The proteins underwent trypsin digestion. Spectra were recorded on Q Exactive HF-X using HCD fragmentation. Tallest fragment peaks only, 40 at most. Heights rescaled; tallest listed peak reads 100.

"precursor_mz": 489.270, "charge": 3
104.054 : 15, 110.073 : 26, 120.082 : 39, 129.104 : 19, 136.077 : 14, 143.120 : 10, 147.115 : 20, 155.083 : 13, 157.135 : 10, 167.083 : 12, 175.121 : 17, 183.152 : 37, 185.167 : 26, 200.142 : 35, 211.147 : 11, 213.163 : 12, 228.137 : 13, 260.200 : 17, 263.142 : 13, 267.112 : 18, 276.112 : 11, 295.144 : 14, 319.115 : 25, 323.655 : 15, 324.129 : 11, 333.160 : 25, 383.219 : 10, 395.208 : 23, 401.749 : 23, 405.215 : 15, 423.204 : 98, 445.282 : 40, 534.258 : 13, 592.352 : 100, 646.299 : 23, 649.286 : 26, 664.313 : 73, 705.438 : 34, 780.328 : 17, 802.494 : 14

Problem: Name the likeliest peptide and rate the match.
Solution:
- HEGVPSGPIFGQLK - secure, 99%

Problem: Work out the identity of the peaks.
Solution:
592.352,y5
423.204,b4
664.313,b7
445.282,y4
120.082,imm F
183.152,PI-28 internal
705.438,y6
110.073,imm H
333.160,FGQ internal
401.749,y7^2
395.208,a4
646.299,b7-18
147.115,y1
129.104,y1-18
267.112,b2
260.200,y2
323.655,b7-18^2
802.494,y7
295.144,b6-18^2
155.083,GP internal
211.147,PI internal

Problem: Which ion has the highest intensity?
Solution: At m/z 592.352 the ion is y5, which denotes the last 5 residues (FGQLK), charge 1+.

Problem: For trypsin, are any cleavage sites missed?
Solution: Missed sites: 0.

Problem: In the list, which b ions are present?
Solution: b2, b4 and b7.

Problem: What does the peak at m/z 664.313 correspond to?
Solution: The ion at m/z 664.313 is b7, corresponding to the first 7 residues (HEGVPSG), charge 1+.